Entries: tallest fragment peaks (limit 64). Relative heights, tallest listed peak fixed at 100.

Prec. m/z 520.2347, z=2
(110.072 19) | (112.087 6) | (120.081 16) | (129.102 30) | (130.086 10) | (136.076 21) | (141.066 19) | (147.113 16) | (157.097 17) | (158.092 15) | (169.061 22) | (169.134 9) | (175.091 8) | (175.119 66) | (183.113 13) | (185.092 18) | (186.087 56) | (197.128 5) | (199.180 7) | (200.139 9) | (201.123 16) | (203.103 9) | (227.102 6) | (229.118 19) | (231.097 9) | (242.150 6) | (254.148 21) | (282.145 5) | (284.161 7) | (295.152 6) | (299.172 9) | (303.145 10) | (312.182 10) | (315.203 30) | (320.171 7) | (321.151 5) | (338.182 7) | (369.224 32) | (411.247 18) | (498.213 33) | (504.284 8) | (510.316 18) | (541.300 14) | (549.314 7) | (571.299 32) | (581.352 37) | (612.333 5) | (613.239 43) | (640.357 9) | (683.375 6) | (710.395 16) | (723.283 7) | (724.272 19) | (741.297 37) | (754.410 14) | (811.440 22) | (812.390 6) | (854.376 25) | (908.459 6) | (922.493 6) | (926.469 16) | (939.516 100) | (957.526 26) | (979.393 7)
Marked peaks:
y1	175.12
y2	338.18
y3	498.21
y4	613.24
y5	741.30
y6	854.38
b2	186.09
b3	299.17
y2-H2O	320.17
y5-H2O	723.28
y5-NH3	724.27
b2-NH3	169.06
b3-NH3	282.15
a2	158.09
immonium R-NH3	112.09
immonium Y	136.08
Call: ANLQDC[Carbamidomethyl]YR, 0.99
Mods: carbamidomethylation on C6; Mass error: -0.4 ppm; Matched intensity: 33%; Backbone bonds with an ion: 6 of 7; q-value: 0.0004; Stretches of unproven order: A1-N2

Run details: Species listed for the study: Spodoptera frugiperda and Trichoplusia ni. Experimental condition: strain: Sf21; material: cells; extract: tryptic peptides, high pH reversed-phase prefractionated; method: MaxQuant Andromeda peak list, HCD FTMS. The peptides come from proteins digested with trypsin. Charge deconvolution was applied to those fragments whose charge was readable.